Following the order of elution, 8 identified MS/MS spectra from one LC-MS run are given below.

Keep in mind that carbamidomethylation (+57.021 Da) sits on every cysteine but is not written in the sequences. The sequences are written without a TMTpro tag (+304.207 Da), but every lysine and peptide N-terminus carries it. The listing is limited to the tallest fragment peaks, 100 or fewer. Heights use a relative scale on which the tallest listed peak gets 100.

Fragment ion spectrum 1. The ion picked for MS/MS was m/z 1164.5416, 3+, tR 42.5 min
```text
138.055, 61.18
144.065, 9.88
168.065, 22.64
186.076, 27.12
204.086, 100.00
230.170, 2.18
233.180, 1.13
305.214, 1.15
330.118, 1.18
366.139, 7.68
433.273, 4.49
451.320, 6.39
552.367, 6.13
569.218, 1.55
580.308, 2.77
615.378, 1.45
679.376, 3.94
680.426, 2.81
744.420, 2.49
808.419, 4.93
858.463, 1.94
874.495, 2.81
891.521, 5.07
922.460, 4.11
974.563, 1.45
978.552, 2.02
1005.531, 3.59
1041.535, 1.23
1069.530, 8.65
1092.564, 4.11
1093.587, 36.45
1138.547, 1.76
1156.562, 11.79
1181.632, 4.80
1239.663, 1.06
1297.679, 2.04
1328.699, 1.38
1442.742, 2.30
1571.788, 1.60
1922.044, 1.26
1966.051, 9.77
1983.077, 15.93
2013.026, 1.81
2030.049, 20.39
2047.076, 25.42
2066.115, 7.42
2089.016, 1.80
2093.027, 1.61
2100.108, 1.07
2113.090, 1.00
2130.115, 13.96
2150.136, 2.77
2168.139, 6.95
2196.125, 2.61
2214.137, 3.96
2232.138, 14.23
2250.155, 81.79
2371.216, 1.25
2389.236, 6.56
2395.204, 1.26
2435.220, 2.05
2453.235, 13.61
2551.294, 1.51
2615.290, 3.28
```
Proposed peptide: QM[Oxidation]VENFSPNQTK, glycosylated (about 1445 Da of glycan, composition uncertain) (0.90)
Assigned peaks: 204.09 = HexNAc oxonium, 2250.16 = Y1, 138.06 = HexNAc fragment oxonium, 186.08 = HexNAc-H2O oxonium, 2047.08 = Y0, 168.07 = HexNAc-2H2O oxonium, 2453.24 = Y2, 1156.56 = b7, 144.07 = HexNAc fragment oxonium, 1069.53 = b6, 366.14 = HexHexNAc oxonium, 451.32 = y1, 552.37 = y2, 891.52 = y5, 808.42 = b4, 433.27 = b1, 1092.56 = b7-CH4SO, 922.46 = b5, 679.38 = b3, 1005.53 = b6-CH4SO, 2615.29 = Y3, 680.43 = y3, 874.50 = y5-NH3, 580.31 = b2, 744.42 = b4-CH4SO, 978.55 = y6, 858.46 = b5-CH4SO, 1138.55 = b7-H2O, 615.38 = b3-CH4SO, 1041.54 = a6, 305.21 = intact tag, 1239.66 = y8

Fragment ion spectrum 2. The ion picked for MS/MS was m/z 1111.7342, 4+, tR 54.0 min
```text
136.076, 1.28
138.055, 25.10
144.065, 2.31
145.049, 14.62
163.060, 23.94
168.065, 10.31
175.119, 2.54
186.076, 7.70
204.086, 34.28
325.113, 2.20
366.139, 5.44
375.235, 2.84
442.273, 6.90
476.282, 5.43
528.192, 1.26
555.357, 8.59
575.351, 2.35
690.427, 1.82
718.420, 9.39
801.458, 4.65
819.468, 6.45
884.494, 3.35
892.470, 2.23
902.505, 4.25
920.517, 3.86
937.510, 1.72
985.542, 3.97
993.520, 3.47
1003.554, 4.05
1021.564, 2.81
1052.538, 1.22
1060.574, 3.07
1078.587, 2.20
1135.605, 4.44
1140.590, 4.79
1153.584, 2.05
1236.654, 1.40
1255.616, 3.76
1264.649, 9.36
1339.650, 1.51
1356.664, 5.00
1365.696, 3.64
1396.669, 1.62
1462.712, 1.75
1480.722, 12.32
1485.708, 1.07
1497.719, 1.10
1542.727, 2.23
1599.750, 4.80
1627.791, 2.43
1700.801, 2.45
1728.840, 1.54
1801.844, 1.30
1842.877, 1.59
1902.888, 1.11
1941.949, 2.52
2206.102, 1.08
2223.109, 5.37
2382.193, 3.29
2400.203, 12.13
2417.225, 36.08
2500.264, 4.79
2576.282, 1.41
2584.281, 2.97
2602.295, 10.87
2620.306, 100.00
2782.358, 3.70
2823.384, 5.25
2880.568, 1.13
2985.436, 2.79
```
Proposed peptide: HLYTTTGGETDFTN[Glycan:HexNAc2Hex10]VTSLR (0.90)
Assigned peaks: 2620.31 = Y1, 2417.23 = Y0, 204.09 = HexNAc oxonium, 138.06 = HexNAc fragment oxonium, 1480.72 = b11, 168.07 = HexNAc-2H2O oxonium, 718.42 = b3, 1264.65 = b9, 555.36 = b2, 186.08 = HexNAc-H2O oxonium, 442.27 = b1, 819.47 = b4, 366.14 = HexHexNAc oxonium, 476.28 = y4, 2823.38 = Y2, 801.46 = b4-H2O, 1135.61 = b8, 902.51 = b5-H2O, 1003.55 = b6-H2O, 920.52 = b5, 1365.70 = b10, 1060.57 = b7-H2O, 375.24 = y3, 1021.56 = b6, 2985.44 = Y3, 175.12 = y1, 1941.95 = b15, 1627.79 = b12, 575.35 = y5, 144.07 = HexNAc fragment oxonium, 1078.59 = b7, 1153.58 = y10, 690.43 = a3, 1462.71 = b11-H2O, 937.51 = y8, 1396.67 = y13, 1842.88 = b14, 1728.84 = b13, 1339.65 = y12, 1236.65 = a9, 136.08 = immonium Y, 528.19 = Hex2HexNAc oxonium, 1052.54 = y9, 1497.72 = y14

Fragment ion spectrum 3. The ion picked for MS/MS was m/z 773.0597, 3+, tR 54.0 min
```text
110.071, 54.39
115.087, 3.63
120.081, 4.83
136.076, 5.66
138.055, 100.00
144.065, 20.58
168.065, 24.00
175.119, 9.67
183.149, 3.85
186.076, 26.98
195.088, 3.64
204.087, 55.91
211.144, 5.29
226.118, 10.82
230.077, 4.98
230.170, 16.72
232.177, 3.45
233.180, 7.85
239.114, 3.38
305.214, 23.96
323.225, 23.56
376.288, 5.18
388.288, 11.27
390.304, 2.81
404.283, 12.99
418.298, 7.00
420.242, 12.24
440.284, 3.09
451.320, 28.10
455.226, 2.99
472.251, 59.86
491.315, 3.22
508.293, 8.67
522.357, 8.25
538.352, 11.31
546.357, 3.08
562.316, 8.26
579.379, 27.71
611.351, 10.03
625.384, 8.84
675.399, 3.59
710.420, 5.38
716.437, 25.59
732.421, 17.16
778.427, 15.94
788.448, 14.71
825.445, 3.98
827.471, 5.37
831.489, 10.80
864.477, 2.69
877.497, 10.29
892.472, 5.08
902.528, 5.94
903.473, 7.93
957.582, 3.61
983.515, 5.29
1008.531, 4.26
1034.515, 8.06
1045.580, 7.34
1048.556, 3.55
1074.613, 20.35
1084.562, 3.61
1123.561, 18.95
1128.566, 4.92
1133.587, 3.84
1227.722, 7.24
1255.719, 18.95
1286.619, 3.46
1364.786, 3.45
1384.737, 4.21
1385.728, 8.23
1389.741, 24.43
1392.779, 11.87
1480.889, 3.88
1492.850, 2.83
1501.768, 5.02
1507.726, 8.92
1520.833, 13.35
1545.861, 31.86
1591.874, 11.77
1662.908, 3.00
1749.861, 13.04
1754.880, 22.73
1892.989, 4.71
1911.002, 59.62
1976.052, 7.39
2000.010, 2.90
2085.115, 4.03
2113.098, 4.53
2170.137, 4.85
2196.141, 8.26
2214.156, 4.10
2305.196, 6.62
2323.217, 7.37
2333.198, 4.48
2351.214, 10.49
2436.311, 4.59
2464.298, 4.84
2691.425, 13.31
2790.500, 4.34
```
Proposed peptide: VSTGEVMDYSSK and O-linked sugar of composition HexNAc2 (+406.159 Da), position not fixed by the fragments (0.90)
Assigned peaks: 138.06 = HexNAc fragment oxonium, 1911.00 = Y0, 204.09 = HexNAc oxonium, 451.32 = y1, 186.08 = HexNAc-H2O oxonium, 168.07 = HexNAc-2H2O oxonium, 305.21 = intact tag, 144.07 = HexNAc fragment oxonium, 1123.56 = b8, 778.43 = b5, 788.45 = y4, 404.28 = b1, 538.35 = y2, 877.50 = b6, 1507.73 = y11, 625.38 = y3, 1034.52 = y6, 903.47 = y5, 136.08 = immonium Y, 376.29 = a1, 1008.53 = b7, 1133.59 = y7, 1286.62 = b9, 491.32 = b2

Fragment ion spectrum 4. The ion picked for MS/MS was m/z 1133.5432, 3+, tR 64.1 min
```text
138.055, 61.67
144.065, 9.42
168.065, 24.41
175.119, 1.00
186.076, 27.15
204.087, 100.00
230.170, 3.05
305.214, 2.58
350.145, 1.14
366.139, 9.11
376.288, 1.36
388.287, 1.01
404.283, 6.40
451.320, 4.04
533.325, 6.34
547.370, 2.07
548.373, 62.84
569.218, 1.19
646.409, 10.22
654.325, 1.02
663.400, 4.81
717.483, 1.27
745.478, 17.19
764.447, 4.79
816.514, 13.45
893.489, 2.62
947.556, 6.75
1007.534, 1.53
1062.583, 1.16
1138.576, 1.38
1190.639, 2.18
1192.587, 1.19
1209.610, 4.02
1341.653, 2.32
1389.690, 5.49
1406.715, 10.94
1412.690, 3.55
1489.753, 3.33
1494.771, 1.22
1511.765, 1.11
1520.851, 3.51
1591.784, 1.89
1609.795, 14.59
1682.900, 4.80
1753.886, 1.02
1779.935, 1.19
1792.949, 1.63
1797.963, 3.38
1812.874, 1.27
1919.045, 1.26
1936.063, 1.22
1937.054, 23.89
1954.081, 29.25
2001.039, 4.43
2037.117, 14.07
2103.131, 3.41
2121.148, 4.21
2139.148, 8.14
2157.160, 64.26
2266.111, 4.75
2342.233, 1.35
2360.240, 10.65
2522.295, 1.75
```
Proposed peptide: VELVAMNETDPK, glycosylated (about 1445 Da of glycan, composition uncertain) (0.90)
Assigned peaks: 204.09 = HexNAc oxonium, 2157.16 = Y1, 548.37 = y2, 138.06 = HexNAc fragment oxonium, 1954.08 = Y0, 186.08 = HexNAc-H2O oxonium, 168.07 = HexNAc-2H2O oxonium, 745.48 = b4, 816.51 = b5, 1406.72 = b10, 2360.24 = Y2, 646.41 = b3, 144.07 = HexNAc fragment oxonium, 366.14 = HexHexNAc oxonium, 947.56 = b6, 404.28 = b1, 533.33 = b2, 1389.69 = b10-NH3, 663.40 = y3, 764.45 = y4, 451.32 = y1, 1209.61 = y8, 893.49 = y5, 305.21 = intact tag, 1190.64 = b8, 2522.30 = Y3, 1007.53 = y6, 1138.58 = y7, 376.29 = a1, 717.48 = a4, 1192.59 = y8-NH3

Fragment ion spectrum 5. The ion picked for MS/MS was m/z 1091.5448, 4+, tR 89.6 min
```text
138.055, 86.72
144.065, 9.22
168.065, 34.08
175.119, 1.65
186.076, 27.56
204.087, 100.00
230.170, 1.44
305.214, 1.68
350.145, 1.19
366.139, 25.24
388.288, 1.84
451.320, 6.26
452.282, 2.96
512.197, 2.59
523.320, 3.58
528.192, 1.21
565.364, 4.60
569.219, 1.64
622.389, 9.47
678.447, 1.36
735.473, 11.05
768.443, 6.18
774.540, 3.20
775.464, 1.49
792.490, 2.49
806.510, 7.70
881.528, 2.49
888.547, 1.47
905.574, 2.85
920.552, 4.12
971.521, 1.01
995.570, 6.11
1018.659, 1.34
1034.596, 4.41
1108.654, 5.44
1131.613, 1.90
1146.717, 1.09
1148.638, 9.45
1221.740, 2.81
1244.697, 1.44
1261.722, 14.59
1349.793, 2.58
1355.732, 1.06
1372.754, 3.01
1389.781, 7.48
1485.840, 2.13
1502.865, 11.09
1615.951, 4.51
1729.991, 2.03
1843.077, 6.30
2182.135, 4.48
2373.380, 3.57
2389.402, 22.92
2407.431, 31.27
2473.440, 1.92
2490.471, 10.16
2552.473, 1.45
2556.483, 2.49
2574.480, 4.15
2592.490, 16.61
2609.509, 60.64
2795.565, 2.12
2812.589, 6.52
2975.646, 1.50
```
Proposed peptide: FAVLANNNLQILNINK, glycosylated (about 1956 Da of glycan, composition uncertain) (0.90)
Assigned peaks: 204.09 = HexNAc oxonium, 138.06 = HexNAc fragment oxonium, 168.07 = HexNAc-2H2O oxonium, 2407.43 = Y0, 186.08 = HexNAc-H2O oxonium, 366.14 = HexHexNAc oxonium, 1261.72 = b9, 1502.87 = b11, 735.47 = b4, 622.39 = b3, 1148.64 = b8, 144.07 = HexNAc fragment oxonium, 806.51 = b5, 1389.78 = b10, 1843.08 = b14, 451.32 = y1, 565.36 = y2, 1615.95 = b12, 1034.60 = b7, 920.55 = b6, 523.32 = b2, 1372.75 = b10-NH3, 452.28 = b1, 905.57 = y5, 512.20 = HexHexNAcFuc oxonium, 792.49 = y4, 1485.84 = b11-NH3, 1729.99 = b13, 1131.61 = b8-NH3, 305.21 = intact tag, 2975.65 = Y3, 775.46 = y4-NH3, 888.55 = y5-NH3, 1244.70 = b9-NH3, 678.45 = y3, 1018.66 = y6, 528.19 = Hex2HexNAc oxonium, 1146.72 = y7

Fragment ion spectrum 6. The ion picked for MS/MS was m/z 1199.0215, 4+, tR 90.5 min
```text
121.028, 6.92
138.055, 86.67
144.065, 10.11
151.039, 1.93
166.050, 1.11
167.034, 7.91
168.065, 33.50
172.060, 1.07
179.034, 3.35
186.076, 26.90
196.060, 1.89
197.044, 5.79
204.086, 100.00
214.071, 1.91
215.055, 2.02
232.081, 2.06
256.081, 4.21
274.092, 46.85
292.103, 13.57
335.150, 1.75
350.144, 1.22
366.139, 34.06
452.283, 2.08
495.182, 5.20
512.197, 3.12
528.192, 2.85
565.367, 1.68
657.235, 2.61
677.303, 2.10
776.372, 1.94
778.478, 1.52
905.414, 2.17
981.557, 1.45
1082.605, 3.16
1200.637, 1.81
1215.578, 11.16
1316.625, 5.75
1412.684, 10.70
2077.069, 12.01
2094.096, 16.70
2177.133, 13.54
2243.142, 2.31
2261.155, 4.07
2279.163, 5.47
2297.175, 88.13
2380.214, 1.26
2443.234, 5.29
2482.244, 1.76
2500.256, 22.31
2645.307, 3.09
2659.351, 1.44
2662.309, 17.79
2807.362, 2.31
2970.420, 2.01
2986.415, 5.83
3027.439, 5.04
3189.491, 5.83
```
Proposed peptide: FLNVTPNVEVNVECR plus an N-glycan near 2699 Da; its composition is open (0.90)
Assigned peaks: 204.09 = HexNAc oxonium, 2297.18 = Y1, 138.06 = HexNAc fragment oxonium, 274.09 = NeuAc-H2O oxonium, 366.14 = HexHexNAc oxonium, 168.07 = HexNAc-2H2O oxonium, 186.08 = HexNAc-H2O oxonium, 2500.26 = Y2, 2662.31 = Y3, 2094.10 = Y0, 292.10 = NeuAc oxonium, 1215.58 = y10, 1412.68 = Y4^2, 144.07 = HexNAc fragment oxonium, 2986.42 = Y5, 1316.63 = y11, 528.19 = Hex2HexNAc oxonium, 657.24 = HexHexNAcNeuAc oxonium, 905.41 = y7, 677.30 = y5, 452.28 = b1, 776.37 = y6, 335.15 = y2, 565.37 = b2, 778.48 = b4

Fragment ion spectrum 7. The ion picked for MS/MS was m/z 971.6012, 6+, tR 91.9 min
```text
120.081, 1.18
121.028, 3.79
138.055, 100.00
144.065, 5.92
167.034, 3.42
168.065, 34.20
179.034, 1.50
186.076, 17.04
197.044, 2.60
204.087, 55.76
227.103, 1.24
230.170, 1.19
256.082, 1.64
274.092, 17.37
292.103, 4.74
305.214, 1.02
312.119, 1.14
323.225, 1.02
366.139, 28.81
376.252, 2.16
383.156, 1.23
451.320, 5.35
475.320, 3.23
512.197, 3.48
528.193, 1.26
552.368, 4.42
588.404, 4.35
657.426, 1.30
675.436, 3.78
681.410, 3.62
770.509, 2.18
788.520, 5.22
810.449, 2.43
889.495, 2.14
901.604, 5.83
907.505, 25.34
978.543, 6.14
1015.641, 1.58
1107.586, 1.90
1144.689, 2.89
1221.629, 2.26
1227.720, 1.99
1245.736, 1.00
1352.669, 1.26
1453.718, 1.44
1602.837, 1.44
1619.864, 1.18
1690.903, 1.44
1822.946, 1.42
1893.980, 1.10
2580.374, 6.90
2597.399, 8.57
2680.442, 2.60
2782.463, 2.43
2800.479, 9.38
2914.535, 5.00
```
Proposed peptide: AVISLLNETMNEAPEETK, glycosylated (about 3227 Da of glycan, composition uncertain) (0.90)
Assigned peaks: 138.06 = HexNAc fragment oxonium, 204.09 = HexNAc oxonium, 168.07 = HexNAc-2H2O oxonium, 366.14 = HexHexNAc oxonium, 907.51 = y5, 274.09 = NeuAc-H2O oxonium, 186.08 = HexNAc-H2O oxonium, 2800.48 = Y1, 2597.40 = Y0, 978.54 = y6, 144.07 = HexNAc fragment oxonium, 901.60 = b6, 451.32 = y1, 788.52 = b5, 292.10 = NeuAc oxonium, 552.37 = y2, 588.40 = b3, 675.44 = b4, 681.41 = y3, 512.20 = HexHexNAcFuc oxonium, 475.32 = b2, 1144.69 = b8, 810.45 = y4, 1221.63 = y8, 770.51 = b5-H2O, 376.25 = b1, 889.50 = y5-H2O, 1227.72 = b9-H2O, 1107.59 = y7, 1015.64 = b7, 1453.72 = y10, 1602.84 = b12-NH3, 1690.90 = b13, 657.43 = b4-H2O, 528.19 = Hex2HexNAc oxonium, 1352.67 = y9, 227.10 = internal PE, 1619.86 = b12, 305.21 = intact tag, 1245.74 = b9

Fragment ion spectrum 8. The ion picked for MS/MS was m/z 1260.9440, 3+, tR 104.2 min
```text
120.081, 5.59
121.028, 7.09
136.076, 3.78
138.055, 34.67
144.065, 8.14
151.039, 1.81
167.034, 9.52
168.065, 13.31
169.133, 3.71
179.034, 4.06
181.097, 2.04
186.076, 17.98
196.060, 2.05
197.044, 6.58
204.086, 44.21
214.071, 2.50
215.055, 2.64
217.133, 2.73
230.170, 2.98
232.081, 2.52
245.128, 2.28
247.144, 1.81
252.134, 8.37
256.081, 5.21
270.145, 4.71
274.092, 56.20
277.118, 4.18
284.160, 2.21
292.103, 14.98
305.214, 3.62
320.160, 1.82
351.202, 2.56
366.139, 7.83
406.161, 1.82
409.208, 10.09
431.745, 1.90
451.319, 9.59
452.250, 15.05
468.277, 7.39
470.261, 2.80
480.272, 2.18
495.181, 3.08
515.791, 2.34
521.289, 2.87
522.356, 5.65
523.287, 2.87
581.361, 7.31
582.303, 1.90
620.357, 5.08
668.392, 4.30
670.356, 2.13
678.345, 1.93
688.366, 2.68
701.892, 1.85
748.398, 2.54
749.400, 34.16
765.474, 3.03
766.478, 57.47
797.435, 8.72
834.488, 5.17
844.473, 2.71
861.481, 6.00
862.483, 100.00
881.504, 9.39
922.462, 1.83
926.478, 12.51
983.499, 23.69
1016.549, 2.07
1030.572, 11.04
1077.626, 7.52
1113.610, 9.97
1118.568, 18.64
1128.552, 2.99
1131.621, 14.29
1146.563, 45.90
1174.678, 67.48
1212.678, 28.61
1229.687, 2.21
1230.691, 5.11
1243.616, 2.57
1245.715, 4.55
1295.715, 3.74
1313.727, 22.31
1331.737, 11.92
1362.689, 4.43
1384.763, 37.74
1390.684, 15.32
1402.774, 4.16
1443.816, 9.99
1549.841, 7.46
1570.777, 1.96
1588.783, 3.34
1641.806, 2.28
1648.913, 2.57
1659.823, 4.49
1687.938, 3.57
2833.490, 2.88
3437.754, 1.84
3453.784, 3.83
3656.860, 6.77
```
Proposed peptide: YLSEEGYPFPTAPPVDPFAK and O-linked sugar of composition HexNAc1Hex1NeuAc2 (+947.323 Da), position not fixed by the fragments (0.90)
Assigned peaks: 1174.68 = y8, 766.48 = y4, 274.09 = NeuAc-H2O oxonium, 1146.56 = b7, 204.09 = HexNAc oxonium, 138.06 = HexNAc fragment oxonium, 983.50 = b6, 1118.57 = y18-NH3^2, 186.08 = HexNAc-H2O oxonium, 1390.68 = b9, 292.10 = NeuAc oxonium, 168.07 = HexNAc-2H2O oxonium, 926.48 = b5, 409.21 = internal PPVD, 1443.82 = y11, 451.32 = y1, 881.50 = y5, 797.44 = b4, 252.13 = internal PTA-H2O, 144.07 = HexNAc fragment oxonium, 366.14 = HexHexNAc oxonium, 1077.63 = y7, 468.28 = b1, 581.36 = b2, 522.36 = y2, 120.08 = immonium F, 270.15 = internal PTA, 1245.72 = y9, 1659.82 = b12, 1362.69 = a9, 668.39 = b3, 136.08 = immonium Y, 305.21 = intact tag, 1687.94 = y13, 1588.78 = b11, 1128.55 = b7-H2O, 2833.49 = Y0, 217.13 = internal PF-CO, 844.47 = y13^2, 1243.62 = b8, 1641.81 = b12-H2O, 245.13 = internal PF, 1570.78 = b11-H2O

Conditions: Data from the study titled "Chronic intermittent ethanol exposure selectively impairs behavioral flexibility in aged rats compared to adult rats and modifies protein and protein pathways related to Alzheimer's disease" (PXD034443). Biological source: Rattus norvegicus. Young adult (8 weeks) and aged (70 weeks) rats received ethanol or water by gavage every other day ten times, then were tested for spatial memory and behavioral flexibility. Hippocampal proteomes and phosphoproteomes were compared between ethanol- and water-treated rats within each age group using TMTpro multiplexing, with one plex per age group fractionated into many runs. Proteins were proteolysed with trypsin. Acquisition was done on Q Exactive HF.